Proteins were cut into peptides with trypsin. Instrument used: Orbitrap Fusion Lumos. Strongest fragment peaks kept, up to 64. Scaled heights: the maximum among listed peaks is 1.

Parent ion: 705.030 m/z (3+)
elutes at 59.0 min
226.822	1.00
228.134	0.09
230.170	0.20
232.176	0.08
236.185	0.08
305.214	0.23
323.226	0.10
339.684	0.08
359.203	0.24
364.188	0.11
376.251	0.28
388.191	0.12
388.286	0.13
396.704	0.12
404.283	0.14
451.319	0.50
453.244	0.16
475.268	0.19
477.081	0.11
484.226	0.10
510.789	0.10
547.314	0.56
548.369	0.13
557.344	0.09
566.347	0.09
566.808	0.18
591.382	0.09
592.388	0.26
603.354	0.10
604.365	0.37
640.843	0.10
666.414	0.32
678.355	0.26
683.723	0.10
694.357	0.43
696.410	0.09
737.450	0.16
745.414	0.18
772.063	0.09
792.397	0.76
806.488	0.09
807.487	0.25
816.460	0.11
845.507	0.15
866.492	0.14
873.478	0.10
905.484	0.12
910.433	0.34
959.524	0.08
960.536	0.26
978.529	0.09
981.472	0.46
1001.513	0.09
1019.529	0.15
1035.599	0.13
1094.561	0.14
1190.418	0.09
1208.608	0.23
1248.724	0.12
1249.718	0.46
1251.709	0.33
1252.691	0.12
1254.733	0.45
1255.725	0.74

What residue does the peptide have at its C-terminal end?
R (arginine).

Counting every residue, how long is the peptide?
17 amino acid residues.

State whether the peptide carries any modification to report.
Affirmative: a TMTpro tag on the N-terminus.

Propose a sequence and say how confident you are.
1) (tmtpro)-AGNMNINLASEPIGHDR, 0.99

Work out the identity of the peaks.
[(305.21, "tag ion"), (376.25, "b1"), (484.23, "y4"), (547.31, "b3"), (678.36, "b4"), (694.36, "y6"), (792.40, "b5"), (905.48, "b6"), (910.43, "y8"), (981.47, "y9"), (1001.51, "b7-18"), (1019.53, "b7"), (1094.56, "y10"), (1208.61, "y11")]